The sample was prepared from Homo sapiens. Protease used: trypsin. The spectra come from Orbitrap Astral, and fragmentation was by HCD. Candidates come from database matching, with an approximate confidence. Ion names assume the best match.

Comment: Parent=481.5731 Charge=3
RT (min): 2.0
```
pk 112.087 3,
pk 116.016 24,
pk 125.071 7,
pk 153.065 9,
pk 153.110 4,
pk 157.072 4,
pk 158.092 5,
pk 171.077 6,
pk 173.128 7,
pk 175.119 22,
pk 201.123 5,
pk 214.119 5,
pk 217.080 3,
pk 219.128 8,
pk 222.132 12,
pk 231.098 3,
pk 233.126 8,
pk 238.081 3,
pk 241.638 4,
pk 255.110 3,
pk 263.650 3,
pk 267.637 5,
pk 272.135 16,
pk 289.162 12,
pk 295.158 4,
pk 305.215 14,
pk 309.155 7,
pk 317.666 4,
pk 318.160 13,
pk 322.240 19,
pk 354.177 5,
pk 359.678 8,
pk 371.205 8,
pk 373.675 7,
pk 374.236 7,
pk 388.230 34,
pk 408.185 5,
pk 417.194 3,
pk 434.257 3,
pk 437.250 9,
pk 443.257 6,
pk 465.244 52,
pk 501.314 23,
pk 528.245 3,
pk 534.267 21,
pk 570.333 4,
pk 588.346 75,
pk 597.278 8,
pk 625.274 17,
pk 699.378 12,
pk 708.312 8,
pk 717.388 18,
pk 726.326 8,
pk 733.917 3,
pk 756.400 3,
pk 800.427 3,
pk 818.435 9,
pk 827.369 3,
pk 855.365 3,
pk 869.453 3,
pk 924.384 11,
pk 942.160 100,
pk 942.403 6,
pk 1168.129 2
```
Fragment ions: [(112.087, "R-NH3 immonium"), (158.092, "y1-NH3"), (173.128, "internal-SL-CO"), (175.119, "y1"), (201.123, "internal-SL"), (214.119, "internal-VN"), (217.080, "internal-ES"), (231.098, "internal-TE"), (272.135, "y2-NH3"), (289.162, "y2"), (305.215, "intact tag"), (371.205, "y3-NH3"), (388.230, "y3"), (437.250, "a1"), (465.244, "b1"), (501.314, "y4"), (570.333, "y5-H2O"), (588.346, "y5"), (597.278, "a2"), (625.274, "b2"), (699.378, "y6-H2O"), (708.312, "b3-H2O"), (717.388, "y6"), (726.326, "b3"), (800.427, "y7-H2O"), (818.435, "y7"), (827.369, "a4"), (855.365, "b4"), (924.384, "b5-H2O"), (942.403, "b5")]
Interpretation: [TMTpro]-C[Carbamidomethyl]C[Carbamidomethyl]TESLVNR, 0.99
PTMs: a TMTpro tag on the N-terminus, carbamidomethylation on C1 and carbamidomethylation on C2 | Elemental formula: C51[13C]7H100N16[15N]2O20S2 | Theoretical neutral mass: 1441.6978 Da | Precursor error: -0.2 ppm | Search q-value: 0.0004 | Measured neutral mass: 1441.697 Da | Order not fixed by the main ion series: none